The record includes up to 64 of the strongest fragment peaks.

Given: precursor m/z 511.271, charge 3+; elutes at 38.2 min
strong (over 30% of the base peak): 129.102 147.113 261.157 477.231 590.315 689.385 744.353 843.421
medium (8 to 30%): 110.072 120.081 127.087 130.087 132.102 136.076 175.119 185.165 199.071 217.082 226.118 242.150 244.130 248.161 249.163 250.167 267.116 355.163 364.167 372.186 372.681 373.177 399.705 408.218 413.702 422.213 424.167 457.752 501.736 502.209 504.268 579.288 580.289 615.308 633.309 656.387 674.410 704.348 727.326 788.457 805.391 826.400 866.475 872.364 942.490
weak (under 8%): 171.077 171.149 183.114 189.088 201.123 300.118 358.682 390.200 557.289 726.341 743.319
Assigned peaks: 147.113: y1 +K | 261.157: y2 +N | 390.200: y3 +E | 477.231: y4 +S | 590.315: y5 +L | 689.385: y6 +V | 788.457: y7 +V | 129.102: b2++ +KK | 615.308: b5 +DNE | 744.353: b6 +E | 372.681: b6++ | 843.421: b7 +V | 422.213: b7++ | 942.490: b8 +V | 130.087: y1-NH3 | 244.130: y2-NH3 | 372.186: y3-H2O | 726.341: b6-H2O | 727.326: b6-NH3 | 364.167: b6-NH3++ | 826.400: b7-NH3 | 413.702: b7-NH3++ | 183.114: LS-H2O internal | 189.088: SE-CO internal | 199.071: SE-H2O internal | 201.123: LS internal | 217.082: SE internal
Peptide matches:
  KKDNEEVVLSENK | 0.99
Theoretical neutral mass: 1530.7890 Da | Explained intensity: 60% | Backbone bonds with an ion: 9 of 12 | Protein match: Centromere protein Q (CENPQ, Q7L2Z9) | Residues: 22-34 | Taxon: Homo sapiens | Neutral mass: 1530.791 Da

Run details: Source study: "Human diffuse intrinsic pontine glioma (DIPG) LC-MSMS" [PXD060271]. The sample derives from Homo sapiens. Sample details: material: cells; extract: anti-Flag immunoprecipitation. enzyme=trypsin. Mass spectrometer Q Exactive HF, fragmentation HCD.